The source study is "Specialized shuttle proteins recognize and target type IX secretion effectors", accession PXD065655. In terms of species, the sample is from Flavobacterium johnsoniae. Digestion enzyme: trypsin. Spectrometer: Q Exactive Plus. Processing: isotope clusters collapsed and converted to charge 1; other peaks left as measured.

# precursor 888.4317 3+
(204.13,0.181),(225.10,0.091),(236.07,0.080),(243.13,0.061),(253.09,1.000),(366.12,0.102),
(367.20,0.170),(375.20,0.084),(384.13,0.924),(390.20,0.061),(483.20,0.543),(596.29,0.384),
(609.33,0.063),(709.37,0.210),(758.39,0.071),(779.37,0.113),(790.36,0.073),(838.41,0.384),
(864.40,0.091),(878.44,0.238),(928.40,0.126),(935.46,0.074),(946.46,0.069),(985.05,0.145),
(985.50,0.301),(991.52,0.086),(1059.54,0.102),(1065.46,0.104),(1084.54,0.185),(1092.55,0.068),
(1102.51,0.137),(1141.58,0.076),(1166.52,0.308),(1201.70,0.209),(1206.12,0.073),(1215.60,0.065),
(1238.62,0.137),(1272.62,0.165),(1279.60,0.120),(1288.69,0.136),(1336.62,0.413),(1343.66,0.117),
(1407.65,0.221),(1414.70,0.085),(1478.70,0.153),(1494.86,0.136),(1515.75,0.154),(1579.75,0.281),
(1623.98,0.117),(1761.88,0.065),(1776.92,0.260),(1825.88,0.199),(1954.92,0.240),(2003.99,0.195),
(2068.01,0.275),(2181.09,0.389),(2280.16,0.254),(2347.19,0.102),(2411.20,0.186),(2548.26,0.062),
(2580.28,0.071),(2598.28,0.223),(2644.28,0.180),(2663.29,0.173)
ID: unknown